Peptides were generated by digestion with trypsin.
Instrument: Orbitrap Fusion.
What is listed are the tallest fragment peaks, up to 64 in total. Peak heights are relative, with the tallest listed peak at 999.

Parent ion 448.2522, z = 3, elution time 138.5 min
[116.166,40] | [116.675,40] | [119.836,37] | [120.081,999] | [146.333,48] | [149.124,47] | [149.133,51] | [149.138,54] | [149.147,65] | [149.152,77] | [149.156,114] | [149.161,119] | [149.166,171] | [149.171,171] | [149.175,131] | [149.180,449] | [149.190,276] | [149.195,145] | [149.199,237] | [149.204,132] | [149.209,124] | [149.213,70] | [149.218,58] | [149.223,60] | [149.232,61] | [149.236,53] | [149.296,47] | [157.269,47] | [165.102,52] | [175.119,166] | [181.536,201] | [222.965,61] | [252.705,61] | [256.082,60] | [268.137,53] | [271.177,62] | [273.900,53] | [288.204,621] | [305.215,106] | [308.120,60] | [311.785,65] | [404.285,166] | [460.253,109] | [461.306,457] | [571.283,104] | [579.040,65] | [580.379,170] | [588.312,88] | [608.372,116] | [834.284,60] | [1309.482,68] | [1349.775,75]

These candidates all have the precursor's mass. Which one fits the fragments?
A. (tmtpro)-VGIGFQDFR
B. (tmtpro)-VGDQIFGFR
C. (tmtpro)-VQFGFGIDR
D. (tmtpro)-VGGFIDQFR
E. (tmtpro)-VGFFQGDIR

It's E: (tmtpro)-VGFFQGDIR. Matched b and y ions by option: 3 for A, 3 for B, 3 for C, 3 for D and 7 for E.

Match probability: 99%
Fragment assignments:
imm F: 120.081
y1: 175.119
y2-NH3: 271.177
y2: 288.204
cleaved tag: 305.215
b1: 404.285
y4: 460.253
b2: 461.306
y5-NH3: 571.283
a3: 580.379
y5: 588.312
b3: 608.372